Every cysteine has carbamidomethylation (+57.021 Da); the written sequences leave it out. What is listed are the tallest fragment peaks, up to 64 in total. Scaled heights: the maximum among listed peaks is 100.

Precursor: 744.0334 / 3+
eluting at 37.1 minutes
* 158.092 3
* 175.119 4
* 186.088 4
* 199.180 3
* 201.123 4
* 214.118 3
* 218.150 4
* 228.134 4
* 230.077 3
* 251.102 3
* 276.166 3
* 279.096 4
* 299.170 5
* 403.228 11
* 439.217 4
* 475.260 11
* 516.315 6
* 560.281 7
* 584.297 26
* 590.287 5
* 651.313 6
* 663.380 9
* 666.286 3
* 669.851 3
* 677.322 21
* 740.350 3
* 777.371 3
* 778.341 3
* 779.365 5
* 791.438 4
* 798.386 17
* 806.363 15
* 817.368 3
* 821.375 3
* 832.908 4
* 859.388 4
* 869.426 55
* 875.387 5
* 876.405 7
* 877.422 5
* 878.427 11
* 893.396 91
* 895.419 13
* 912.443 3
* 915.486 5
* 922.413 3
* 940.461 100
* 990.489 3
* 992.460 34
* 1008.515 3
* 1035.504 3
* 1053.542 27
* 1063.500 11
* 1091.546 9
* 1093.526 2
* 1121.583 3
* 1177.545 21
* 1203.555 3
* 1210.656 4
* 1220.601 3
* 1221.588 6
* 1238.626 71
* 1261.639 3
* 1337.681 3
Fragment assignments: {"y1 +R": 175.119, "y2 +T": 276.166, "y4 +AQ": 475.260, "y5 +D": 590.287, "y6 +S": 677.322, "y7 +E": 806.363, "y8 +S": 893.396, "y9 +V": 992.460, "y10 +A": 1063.500, "y11 +N": 1177.545, "b5": 651.313, "b6 +F": 798.386, "b7 +A": 869.426, "b8 +A": 940.461, "b9 +I": 1053.542, "b10^2 +N": 584.297, "b11 +A": 1238.626, "b12 +V": 1337.681, "b16^2": 878.427, "y1-NH3": 158.092, "y8-H2O": 875.387, "b11-H2O": 1220.601, "b11-NH3": 1221.588, "internal NA": 186.088, "internal IN": 228.134, "internal AIN": 299.170}
Suggested sequence: RHDEIFAAINAVSESDAQTR 0.99
PTMs: none; Molecular formula: C93H148N30O34; Calculated mass: 2229.0774 Da; Precursor neutral mass: 2229.078 Da; Residues whose order the peaks leave open: R1-I5, A17-Q18

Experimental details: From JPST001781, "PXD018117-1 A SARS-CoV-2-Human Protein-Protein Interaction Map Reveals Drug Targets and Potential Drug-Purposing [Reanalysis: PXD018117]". The peptides come from proteins digested with trypsin. Data acquired on Q Exactive Plus.